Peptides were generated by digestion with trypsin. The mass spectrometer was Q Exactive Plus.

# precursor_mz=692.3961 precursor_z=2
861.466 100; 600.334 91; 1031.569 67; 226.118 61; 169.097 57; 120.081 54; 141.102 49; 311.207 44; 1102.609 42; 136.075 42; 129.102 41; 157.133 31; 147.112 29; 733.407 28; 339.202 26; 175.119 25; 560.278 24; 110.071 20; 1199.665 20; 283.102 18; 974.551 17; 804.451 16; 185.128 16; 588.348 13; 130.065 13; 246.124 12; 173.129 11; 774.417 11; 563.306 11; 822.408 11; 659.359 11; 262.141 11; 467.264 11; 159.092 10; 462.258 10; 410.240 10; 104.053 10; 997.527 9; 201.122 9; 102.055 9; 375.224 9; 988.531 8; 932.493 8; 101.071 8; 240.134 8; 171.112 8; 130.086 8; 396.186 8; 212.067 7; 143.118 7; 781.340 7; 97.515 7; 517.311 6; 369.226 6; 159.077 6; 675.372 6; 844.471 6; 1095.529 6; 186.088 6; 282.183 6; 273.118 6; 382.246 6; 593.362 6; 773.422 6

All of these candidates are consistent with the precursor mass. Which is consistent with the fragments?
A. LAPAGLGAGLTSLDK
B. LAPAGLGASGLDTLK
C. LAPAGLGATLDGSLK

It is A, LAPAGLGAGLTSLDK. b and y ions that find a matching peak: 16 for A, 12 for B and 12 for C.

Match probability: 99%
Matched peaks: y1-H2O = 129.102; y1-NH3 = 130.086; AP-CO internal = 141.102; GL-CO internal = 143.118; y1 = 147.112; a2 = 157.133; AP internal = 169.097; GL internal = 171.112; SL-CO internal = 173.129; b2 = 185.128; GAG internal = 186.088; SL internal = 201.122; PAG internal = 226.118; APA internal = 240.134; y2 = 262.141; b3 = 282.183; PAGL internal = 339.202; y3 = 375.224; a5 = 382.246; b5 = 410.240; y4 = 462.258; PAGLGA internal = 467.264; y5 = 563.306; y13++ = 600.334; y6-NH3 = 659.359; y7 = 733.407; y8 = 804.451; y9 = 861.466; y10 = 974.551; y11 = 1031.569; y12 = 1102.609; y13 = 1199.665